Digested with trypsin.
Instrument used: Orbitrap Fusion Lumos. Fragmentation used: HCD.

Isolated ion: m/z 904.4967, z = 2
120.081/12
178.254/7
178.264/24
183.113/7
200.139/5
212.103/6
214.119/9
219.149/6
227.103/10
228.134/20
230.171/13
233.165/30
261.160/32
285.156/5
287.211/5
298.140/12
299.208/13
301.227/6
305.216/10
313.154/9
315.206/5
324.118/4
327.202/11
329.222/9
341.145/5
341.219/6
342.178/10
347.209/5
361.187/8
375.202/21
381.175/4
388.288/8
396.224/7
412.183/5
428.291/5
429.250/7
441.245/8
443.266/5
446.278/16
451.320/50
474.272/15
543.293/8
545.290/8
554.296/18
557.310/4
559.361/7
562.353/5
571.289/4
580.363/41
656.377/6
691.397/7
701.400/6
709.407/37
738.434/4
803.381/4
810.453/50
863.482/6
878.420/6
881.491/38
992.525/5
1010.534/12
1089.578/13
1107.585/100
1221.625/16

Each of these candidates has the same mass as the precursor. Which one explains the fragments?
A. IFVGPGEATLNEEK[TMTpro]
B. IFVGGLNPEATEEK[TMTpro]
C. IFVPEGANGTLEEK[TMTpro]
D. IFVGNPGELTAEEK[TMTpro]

Candidate B. The b and y ions that match come to 4 for A, 12 for B, 4 for C and 5 for D.

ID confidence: secure
Ion assignments: 1107.59 is y_7; 451.32 is y_1; 810.45 is y_4; 580.36 is y_2; 881.49 is y_5; 709.41 is y_3; 261.16 is b_2; 233.17 is a_2; 228.13 is int LN; 554.30 is y_7^2+; 446.28 is a_5; 1221.63 is y_8; 474.27 is b_5; 1089.58 is y_7-H2O; 120.08 is Imm-F; 1010.53 is y_6; 298.14 is int PEA; 327.20 is int VGGL; 227.10 is int PE; 342.18 is int GGLN; 305.22 is tag ion; 214.12 is int VGG; 545.29 is y_7-H2O^2+; 361.19 is int FVGG; 691.40 is y_3-H2O; 701.40 is b_7; 212.10 is int NP; 863.48 is y_5-H2O; 992.53 is y_6-H2O; 562.35 is y_2-H2O; 200.14 is int LN-CO; 341.15 is int NPE; 285.16 is int GLN; 412.18 is int NPEA